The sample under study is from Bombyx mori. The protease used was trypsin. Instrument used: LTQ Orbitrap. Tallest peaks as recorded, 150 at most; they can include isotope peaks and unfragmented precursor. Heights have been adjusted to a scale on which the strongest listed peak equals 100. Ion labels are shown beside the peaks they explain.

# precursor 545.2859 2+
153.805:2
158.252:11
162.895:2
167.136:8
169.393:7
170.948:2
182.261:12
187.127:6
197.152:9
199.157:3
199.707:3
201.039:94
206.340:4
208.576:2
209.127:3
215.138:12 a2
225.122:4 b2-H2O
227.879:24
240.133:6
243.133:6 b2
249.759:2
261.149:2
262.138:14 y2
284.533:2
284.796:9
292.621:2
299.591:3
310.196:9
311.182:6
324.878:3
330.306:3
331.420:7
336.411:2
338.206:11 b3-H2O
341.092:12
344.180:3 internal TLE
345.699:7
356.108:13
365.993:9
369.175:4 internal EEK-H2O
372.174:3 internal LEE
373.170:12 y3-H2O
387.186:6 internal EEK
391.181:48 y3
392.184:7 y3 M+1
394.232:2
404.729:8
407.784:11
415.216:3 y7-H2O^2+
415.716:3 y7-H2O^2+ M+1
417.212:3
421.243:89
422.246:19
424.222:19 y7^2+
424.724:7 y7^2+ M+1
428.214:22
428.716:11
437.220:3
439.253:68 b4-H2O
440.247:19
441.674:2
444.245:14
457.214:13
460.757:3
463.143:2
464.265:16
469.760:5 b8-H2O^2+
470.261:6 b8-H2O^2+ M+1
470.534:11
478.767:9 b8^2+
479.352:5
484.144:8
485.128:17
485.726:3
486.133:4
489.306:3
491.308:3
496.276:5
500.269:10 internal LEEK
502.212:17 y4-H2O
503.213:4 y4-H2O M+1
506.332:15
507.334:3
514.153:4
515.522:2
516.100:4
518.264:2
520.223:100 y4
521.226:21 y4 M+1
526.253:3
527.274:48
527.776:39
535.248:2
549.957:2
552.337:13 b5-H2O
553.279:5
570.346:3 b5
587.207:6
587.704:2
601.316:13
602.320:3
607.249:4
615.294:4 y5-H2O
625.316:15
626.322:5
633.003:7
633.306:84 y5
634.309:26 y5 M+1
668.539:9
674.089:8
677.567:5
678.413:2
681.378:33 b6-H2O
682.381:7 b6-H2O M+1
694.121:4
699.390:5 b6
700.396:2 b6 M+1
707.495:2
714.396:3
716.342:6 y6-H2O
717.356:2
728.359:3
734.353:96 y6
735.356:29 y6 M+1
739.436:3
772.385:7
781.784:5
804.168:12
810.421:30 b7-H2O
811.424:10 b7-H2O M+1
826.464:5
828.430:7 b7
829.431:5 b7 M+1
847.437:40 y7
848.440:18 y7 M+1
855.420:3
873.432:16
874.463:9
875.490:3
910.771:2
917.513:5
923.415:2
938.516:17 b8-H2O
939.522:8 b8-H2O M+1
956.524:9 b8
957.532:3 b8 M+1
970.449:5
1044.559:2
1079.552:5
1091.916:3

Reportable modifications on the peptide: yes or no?
No, nothing to report.

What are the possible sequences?
ELLTLEEKD
Match confidence: high